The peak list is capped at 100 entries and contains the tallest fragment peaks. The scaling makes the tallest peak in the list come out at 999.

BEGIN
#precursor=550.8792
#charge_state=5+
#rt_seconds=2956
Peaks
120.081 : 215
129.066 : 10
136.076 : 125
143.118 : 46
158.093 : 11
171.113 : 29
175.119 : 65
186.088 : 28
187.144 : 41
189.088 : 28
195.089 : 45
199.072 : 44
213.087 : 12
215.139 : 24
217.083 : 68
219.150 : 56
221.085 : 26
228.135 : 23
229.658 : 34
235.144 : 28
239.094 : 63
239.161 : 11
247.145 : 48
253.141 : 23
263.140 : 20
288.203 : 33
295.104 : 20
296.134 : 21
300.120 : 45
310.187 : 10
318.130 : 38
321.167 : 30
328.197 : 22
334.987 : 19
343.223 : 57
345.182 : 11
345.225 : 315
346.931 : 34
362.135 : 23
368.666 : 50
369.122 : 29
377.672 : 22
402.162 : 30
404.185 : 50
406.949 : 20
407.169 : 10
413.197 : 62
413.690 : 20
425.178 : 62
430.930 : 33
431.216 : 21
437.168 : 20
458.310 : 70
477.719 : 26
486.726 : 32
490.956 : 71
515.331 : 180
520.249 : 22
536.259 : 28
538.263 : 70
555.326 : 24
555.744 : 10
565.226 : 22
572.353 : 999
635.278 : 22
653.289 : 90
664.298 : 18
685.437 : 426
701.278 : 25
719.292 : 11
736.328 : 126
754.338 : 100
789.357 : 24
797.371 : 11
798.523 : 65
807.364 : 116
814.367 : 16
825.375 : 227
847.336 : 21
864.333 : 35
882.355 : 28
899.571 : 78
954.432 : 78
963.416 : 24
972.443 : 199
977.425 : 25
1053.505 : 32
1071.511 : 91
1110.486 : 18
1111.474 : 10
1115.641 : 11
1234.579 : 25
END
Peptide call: GHTEIDTAFVYSEGQSETILGGLGLR (99%)
Chemical formula: C120H188N32O42
Source protein: Aldo-keto reductase family 7 member A3 (AKR7A3, O95154)
Neutral mass: 2749.360 Da
Ions assigned:
y1	175.119
y2	288.203
y3	345.225
y4	458.310
y4^2	229.658
y5	515.331
y6	572.353
y7	685.437
y7^2	343.223
y8	798.523
y9	899.571
y11	1115.641
b2	195.089
b3	296.134
b4	425.178
b5	538.263
b6	653.289
b7	754.338
b7^2	377.672
b8	825.375
b9	972.443
b9^2	486.726
b10	1071.511
b10^2	536.259
b11	1234.579
y1-NH3	158.093
y3-NH3	328.197
y6-NH3	555.326
b4-H2O	407.169
b5-H2O	520.249
b6-H2O	635.278
b7-H2O	736.328
b7-H2O^2	368.666
b8-H2O	807.364
b8-H2O^2	404.185
b9-H2O	954.432
b9-H2O^2	477.719
b10-H2O	1053.505
internal-LG-CO	143.118
internal-LG	171.113
internal-GQ	186.088
internal-TI-CO	187.144
internal-DT-CO	189.088
internal-DT-H2O	199.072
internal-TI	215.139
internal-DT	217.083
internal-FV-CO	219.150
internal-LGG	228.135
internal-VY-CO	235.144
internal-FV	247.145
internal-VY	263.140
internal-SET-H2O	300.120
internal-SET	318.130
internal-SEGQ	402.162
internal-SETI	431.216
internal-YSEG	437.168
imm. F	120.081
imm. Y	136.076

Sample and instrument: The sample was sourced from Homo sapiens. enzyme=trypsin. Fragmentation technique: HCD.